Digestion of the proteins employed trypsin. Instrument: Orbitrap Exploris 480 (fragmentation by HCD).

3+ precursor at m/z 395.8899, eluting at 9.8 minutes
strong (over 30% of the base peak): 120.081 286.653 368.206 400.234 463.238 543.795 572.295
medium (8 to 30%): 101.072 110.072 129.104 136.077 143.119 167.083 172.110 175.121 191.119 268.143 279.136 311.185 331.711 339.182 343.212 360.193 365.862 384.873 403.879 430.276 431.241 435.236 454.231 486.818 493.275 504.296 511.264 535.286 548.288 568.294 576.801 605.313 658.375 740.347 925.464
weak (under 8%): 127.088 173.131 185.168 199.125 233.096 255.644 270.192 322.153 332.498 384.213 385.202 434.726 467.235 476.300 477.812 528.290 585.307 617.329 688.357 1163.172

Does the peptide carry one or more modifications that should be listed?
No.

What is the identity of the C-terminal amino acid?
Arginine, written R.

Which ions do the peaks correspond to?
175.121 (y1 +R); 343.212 (y3 +PA); 172.110 (y3 2+); 400.234 (y4 +G); 528.290 (y5 +Q); 493.275 (y9 2+); 543.795 (y10 2+ +T); 504.296 (b4); 658.375 (b6 +PG); 511.264 (y5-NH3); 568.294 (y6-NH3); 535.286 (y10-NH3 2+); 385.202 (b7-NH3 2+); 173.131 (a2); 476.300 (a4); 101.072 (Imm-Q); 120.081 (Imm-F)

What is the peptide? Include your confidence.
VTRFPGQGPAR (almost certain)